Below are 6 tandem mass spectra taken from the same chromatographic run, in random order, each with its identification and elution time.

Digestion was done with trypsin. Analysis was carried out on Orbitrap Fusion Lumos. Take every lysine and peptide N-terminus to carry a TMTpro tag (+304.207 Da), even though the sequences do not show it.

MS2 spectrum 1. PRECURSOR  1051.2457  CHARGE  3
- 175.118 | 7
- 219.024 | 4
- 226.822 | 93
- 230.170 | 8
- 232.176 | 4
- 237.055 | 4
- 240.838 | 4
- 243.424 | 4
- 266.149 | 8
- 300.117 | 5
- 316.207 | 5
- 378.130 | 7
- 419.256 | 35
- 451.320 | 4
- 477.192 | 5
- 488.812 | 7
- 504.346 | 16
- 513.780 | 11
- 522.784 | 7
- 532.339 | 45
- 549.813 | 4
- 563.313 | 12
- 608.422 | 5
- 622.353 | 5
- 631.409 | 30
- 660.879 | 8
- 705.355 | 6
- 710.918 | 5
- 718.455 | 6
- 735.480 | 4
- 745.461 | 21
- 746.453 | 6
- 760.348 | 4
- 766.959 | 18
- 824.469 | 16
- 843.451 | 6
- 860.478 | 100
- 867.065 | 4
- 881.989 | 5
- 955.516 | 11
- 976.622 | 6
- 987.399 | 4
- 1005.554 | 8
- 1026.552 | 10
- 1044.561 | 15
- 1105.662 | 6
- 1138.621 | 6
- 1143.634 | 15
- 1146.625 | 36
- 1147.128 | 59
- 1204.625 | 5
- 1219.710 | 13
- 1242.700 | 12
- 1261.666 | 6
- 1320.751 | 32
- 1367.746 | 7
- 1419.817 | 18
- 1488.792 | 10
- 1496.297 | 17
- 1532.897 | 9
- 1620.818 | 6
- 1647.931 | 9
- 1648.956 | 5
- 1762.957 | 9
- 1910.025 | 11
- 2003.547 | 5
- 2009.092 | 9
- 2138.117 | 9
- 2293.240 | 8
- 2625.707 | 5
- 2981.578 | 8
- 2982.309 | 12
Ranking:
1) NIVNDPSVVFDDIVTNEQIQKR 0.99
Annotation: y1 at 175.12 | y3 at 735.48 | y5 at 976.62 | y5++ at 488.81 | y6 at 1105.66 | y7 at 1219.71 | y8 at 1320.75 | y8++ at 660.88 | y9 at 1419.82 | y10 at 1532.90 | y10++ at 766.96 | y11 at 1647.93 | y11++ at 824.47 | y12 at 1762.96 | y12++ at 881.99 | y13 at 1910.03 | y13++ at 955.52 | y14 at 2009.09 | y17++ at 1146.63 | b1 at 419.26 | b2 at 532.34 | b3 at 631.41 | b5 at 860.48 | b7 at 1044.56 | b8 at 1143.63 | b9 at 1242.70 | y3-NH3 at 718.46 | b5-NH3 at 843.45 | b7-H2O at 1026.55 | a2 at 504.35 | int. DPS at 300.12 | int. FDD at 378.13 | y17++ iso1 at 1147.13
tR = 85.0 min

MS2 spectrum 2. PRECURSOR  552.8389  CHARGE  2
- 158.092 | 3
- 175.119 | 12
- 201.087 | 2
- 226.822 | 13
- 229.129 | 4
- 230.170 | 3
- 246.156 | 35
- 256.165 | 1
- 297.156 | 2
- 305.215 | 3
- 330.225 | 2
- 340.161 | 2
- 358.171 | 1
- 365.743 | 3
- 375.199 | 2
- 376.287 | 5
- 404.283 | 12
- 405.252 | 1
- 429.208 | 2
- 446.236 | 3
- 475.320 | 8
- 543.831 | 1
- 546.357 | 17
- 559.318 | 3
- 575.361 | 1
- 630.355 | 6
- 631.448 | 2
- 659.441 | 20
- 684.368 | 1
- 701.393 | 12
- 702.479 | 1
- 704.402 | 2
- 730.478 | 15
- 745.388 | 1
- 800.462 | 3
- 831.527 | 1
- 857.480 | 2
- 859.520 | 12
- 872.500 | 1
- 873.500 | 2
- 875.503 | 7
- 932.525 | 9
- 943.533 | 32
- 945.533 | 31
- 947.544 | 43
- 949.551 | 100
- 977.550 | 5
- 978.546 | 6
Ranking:
1) VAALAEAR 0.99
Annotation: y1 at 175.12 | y2 at 246.16 | y3 at 375.20 | y4 at 446.24 | y5 at 559.32 | y6 at 630.36 | y7 at 701.39 | b1 at 404.28 | b2 at 475.32 | b3 at 546.36 | b4 at 659.44 | b5 at 730.48 | b6 at 859.52 | y1-NH3 at 158.09 | y2-NH3 at 229.13 | y3-NH3 at 358.17 | y4-NH3 at 429.21 | y7-NH3 at 684.37 | a1 at 376.29 | a4 at 631.45 | a5 at 702.48 | a6 at 831.53 | prec-H2O++ at 543.83 | int. AAL at 256.17 | tag ion at 305.22
tR = 52.7 min

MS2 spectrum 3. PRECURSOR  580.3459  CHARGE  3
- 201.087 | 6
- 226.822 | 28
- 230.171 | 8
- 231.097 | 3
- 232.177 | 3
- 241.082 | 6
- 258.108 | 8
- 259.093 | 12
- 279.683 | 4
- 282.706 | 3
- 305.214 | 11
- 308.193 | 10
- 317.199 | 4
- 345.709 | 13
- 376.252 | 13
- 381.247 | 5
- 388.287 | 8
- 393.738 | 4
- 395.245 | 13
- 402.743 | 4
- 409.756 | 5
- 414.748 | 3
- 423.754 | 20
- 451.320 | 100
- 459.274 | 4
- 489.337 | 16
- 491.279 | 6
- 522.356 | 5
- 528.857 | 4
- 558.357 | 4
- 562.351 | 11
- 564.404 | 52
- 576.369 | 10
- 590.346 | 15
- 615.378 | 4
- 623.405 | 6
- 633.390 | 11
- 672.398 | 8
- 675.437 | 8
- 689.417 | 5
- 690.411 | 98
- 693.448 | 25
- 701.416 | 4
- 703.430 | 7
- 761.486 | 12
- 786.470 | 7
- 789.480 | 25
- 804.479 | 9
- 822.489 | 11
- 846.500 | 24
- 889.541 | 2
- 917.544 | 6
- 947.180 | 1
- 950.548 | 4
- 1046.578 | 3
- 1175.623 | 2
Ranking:
1) ALSGGVGAEELK 0.99
Annotation: y1 at 451.32 | y2 at 564.40 | y2++ at 282.71 | y3 at 693.45 | y4 at 822.49 | y6 at 950.55 | b1 at 376.25 | b2 at 489.34 | b3 at 576.37 | b4 at 633.39 | b5 at 690.41 | b6 at 789.48 | b7 at 846.50 | b8 at 917.54 | b9 at 1046.58 | b10 at 1175.62 | y3-H2O at 675.44 | y4-H2O at 804.48 | y4-H2O++ at 402.74 | b3-H2O at 558.36 | b4-H2O at 615.38 | b5-H2O at 672.40 | a6 at 761.49 | a8 at 889.54 | int. AE at 201.09 | int. EE-CO at 231.10 | int. EE-H2O at 241.08 | int. GAE at 258.11 | int. EE at 259.09 | tag ion at 305.21
tR = 61.7 min

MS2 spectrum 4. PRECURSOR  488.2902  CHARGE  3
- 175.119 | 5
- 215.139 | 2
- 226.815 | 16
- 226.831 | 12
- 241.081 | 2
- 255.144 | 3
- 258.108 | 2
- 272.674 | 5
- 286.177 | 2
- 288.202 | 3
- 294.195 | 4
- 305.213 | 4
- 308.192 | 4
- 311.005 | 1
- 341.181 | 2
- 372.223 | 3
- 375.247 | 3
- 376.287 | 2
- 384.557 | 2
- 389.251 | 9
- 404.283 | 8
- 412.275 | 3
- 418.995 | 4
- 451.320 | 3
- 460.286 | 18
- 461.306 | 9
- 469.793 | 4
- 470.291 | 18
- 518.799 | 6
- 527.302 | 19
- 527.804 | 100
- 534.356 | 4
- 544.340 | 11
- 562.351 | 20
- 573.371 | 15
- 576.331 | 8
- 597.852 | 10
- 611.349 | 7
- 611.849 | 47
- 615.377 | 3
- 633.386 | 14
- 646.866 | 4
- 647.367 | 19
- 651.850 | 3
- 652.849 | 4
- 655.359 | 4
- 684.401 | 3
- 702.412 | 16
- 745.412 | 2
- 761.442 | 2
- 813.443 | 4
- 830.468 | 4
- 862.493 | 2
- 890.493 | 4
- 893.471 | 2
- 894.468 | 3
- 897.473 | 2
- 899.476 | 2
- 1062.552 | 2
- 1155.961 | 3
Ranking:
1) VGTAQELATLR 0.99
Annotation: y1 at 175.12 | y2 at 288.20 | y3 at 389.25 | y4 at 460.29 | y5 at 573.37 | y6 at 702.41 | y7 at 830.47 | b1 at 404.28 | b2 at 461.31 | b3 at 562.35 | b4 at 633.39 | b5 at 761.44 | b6 at 890.49 | y3-NH3 at 372.22 | y6-H2O at 684.40 | y7-NH3 at 813.44 | b3-H2O at 544.34 | b4-H2O at 615.38 | a1 at 376.29 | a3 at 534.36 | a6 at 862.49 | int. LAT at 286.18 | tag ion at 305.21
tR = 63.0 min

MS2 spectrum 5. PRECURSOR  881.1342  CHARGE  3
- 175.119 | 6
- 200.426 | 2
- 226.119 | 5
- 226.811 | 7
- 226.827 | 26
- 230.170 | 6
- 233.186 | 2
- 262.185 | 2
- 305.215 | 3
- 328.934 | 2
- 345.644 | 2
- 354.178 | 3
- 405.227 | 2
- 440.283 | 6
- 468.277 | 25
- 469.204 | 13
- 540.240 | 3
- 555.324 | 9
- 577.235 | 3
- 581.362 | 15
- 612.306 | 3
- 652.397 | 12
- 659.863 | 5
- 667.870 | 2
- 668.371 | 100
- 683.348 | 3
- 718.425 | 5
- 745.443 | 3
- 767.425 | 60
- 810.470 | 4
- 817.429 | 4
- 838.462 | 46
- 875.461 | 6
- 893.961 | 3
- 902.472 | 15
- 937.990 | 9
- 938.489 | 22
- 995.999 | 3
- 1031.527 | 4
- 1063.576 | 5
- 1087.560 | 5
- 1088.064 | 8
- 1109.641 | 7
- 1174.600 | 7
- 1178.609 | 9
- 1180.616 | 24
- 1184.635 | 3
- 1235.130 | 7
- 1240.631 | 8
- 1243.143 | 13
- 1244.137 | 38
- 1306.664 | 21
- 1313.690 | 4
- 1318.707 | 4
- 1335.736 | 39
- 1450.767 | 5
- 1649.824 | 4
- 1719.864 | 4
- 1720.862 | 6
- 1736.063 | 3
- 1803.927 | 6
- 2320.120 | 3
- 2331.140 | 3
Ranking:
1) YLADAPQQDPEGNKTMVR 0.99
Annotation: y1 at 175.12 | y3 at 405.23 | y7 at 1109.64 | y7++ at 555.32 | y9 at 1335.74 | y9++ at 668.37 | y10 at 1450.77 | y13 at 1803.93 | y13++ at 902.47 | y14++ at 937.99 | y17++ at 1087.56 | b1 at 468.28 | b2 at 581.36 | b3 at 652.40 | b4 at 767.43 | b5 at 838.46 | b7 at 1063.58 | b9 at 1306.66 | y9-NH3 at 1318.71 | y9-NH3++ at 659.86 | y13-NH3++ at 893.96 | b8-NH3 at 1174.60 | a1 at 440.28 | a5 at 810.47 | prec-NH3+++ at 875.46 | int. PQ at 226.12 | int. PQQ at 354.18 | int. PQQD at 469.20 | tag ion at 305.22 | y17++ iso1 at 1088.06
tR = 55.7 min

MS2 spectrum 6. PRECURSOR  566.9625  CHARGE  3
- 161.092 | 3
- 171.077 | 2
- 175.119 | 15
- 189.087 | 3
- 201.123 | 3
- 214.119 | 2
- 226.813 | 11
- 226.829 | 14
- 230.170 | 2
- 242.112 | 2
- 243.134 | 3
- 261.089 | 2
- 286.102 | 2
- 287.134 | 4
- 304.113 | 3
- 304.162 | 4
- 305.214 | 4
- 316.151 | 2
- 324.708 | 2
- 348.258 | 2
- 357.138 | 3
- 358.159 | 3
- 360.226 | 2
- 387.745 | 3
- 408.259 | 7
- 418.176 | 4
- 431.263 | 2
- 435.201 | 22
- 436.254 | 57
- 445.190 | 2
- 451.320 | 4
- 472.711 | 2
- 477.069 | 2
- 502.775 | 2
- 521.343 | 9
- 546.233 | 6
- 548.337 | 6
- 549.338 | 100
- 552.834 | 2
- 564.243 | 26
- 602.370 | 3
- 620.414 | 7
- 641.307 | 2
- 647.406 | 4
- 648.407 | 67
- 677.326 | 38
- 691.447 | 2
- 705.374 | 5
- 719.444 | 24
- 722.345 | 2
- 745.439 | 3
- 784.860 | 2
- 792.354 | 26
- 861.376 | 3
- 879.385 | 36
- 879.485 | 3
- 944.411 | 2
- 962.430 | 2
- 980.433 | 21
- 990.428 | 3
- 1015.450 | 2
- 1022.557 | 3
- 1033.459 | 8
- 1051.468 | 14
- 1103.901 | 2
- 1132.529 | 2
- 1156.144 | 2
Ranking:
1) MLVATSDLEMER 0.99
Annotation: y1 at 175.12 | y2 at 304.16 | y3 at 435.20 | y4 at 564.24 | y5 at 677.33 | y6 at 792.35 | y7 at 879.39 | y8 at 980.43 | y9 at 1051.47 | b1 at 436.25 | b2 at 549.34 | b3 at 648.41 | b4 at 719.44 | b7 at 1022.56 | y2-NH3 at 287.13 | y3-NH3 at 418.18 | y4-H2O at 546.23 | y7-H2O at 861.38 | y8-H2O at 962.43 | y9-H2O at 1033.46 | y10-H2O at 1132.53 | a1 at 408.26 | a2 at 521.34 | a3 at 620.41 | a4 at 691.45 | int. TS-CO at 161.09 | int. TS-H2O at 171.08 | int. TS at 189.09 | int. LE at 243.13 | int. EM at 261.09 | int. TSD-H2O at 286.10 | int. TSD at 304.11 | int. SDL at 316.15 | int. DLE at 358.16 | int. SDLE at 445.19 | tag ion at 305.21
tR = 72.6 min